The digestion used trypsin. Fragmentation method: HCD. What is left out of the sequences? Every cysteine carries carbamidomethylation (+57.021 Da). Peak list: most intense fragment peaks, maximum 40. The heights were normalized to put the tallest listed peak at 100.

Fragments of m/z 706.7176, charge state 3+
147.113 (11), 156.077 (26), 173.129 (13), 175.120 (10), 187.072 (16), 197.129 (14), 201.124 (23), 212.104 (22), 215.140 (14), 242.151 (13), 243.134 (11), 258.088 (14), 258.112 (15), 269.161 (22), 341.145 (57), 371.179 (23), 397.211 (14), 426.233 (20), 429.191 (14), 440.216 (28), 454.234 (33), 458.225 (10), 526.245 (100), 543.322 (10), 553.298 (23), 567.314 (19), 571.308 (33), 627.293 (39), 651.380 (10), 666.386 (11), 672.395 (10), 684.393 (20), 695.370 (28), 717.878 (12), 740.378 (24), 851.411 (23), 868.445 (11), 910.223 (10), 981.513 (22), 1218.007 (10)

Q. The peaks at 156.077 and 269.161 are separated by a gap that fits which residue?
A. With a residue mass of 113.084, leucine or isoleucine (L/I) matches the gap of 113.084.

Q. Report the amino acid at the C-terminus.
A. It is histidine (H).

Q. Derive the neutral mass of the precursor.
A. 2117.131 Da, where the mass equals 3 times (m/z − 1.00728).

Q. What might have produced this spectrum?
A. AGELSLIPNEILQLTPCLH
Chance of being right: 99%

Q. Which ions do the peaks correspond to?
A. 156.077 y_1 | 173.129 internal-LS-CO | 187.072 internal-GE | 197.129 internal-LT-H2O | 201.124 internal-LS | 212.104 internal-PN | 215.140 internal-LT | 242.151 internal-LQ | 243.134 internal-EL | 258.112 b_3 | 269.161 y_2 | 341.145 internal-PNE | 429.191 y_3 | 440.216 b_5-H2O | 454.234 internal-IPNE | 458.225 b_5 | 526.245 y_4 | 553.298 b_6-H2O | 567.314 internal-PNEIL | 571.308 b_6 | 627.293 y_5 | 666.386 b_7-H2O | 684.393 b_7 | 695.370 internal-PNEILQ | 717.878 y_12++ | 740.378 y_6 | 851.411 y_7-NH3 | 981.513 y_8

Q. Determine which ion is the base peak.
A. Peak m/z 526.245 -> y_4: the last 4 residues (PCLH), charge 1+.

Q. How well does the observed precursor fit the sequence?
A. With a calculated m/z of 706.7136, the error comes to +5.6 ppm.

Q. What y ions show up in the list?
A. y1, y2, y3, y4, y5, y6, y8 and y12.

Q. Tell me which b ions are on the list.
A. b3, b5, b6 and b7.